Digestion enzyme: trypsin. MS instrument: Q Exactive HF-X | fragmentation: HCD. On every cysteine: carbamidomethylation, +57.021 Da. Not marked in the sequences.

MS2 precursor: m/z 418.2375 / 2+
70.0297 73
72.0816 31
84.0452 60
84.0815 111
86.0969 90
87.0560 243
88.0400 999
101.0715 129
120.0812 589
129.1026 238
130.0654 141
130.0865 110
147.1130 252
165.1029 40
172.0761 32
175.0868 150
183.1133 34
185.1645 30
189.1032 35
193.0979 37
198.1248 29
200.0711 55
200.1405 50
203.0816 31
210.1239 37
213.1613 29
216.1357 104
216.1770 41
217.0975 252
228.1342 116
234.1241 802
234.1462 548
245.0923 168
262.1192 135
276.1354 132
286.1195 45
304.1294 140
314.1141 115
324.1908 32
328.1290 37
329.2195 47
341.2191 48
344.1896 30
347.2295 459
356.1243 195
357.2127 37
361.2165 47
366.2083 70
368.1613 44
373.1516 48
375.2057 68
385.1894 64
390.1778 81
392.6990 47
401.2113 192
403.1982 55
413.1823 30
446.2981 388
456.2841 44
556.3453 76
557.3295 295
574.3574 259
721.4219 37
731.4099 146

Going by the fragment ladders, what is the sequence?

The neutral mass calculated from the precursor m/z 418.2375 and charge 2+ is 834.460 Da.

y series, reading in from the C-terminus, initial value water plus a proton (19.018):
y1 147.1130: +128.0952 = K
y2 234.1462: +87.0332 = S
y3 347.2295: +113.0833 = L/I
y4 446.2981: +99.0686 = V
y5 574.3574: +128.0593 = Q
y6 721.4219: +147.0645 = F
Spacing between the final y ion and MH+: 114.05 = N

b series (read from the N-terminus; start 1.007, a proton):
b2 262.1192: +261.1119 = a mass that would fit F + N
b3 390.1778: +128.0586 = Q

The peptide NFQVLSK is the match, with a theoretical mass of 834.460 Da. Note that the steps do not separate L from I.

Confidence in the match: secure, 99%
Interpreted peaks:
a2 234.12
Imm-F 120.08
y2 234.15
y3 347.23
y4 446.30
y5-NH3 557.33
y5 574.36
y1 147.11
a1 87.06
y1-H2O 129.10
b2-NH3 245.09
b2 262.12
int. FQ 276.14
Imm-Q 101.07
int. QV 228.13
Imm-K-NH3 84.08
y1-NH3 130.09
y2-H2O 216.14
Imm-L/I 86.10
b3 390.18
y5-H2O 556.35
int. FQV 375.21
Imm-Q-NH3 84.05
int. QV-CO 200.14
b3-NH3 373.15
int. QVL 341.22
y6++ 361.22
y3-H2O 329.22
y6 721.42
Imm-V 72.08
int. VL-CO 185.16
int. VL 213.16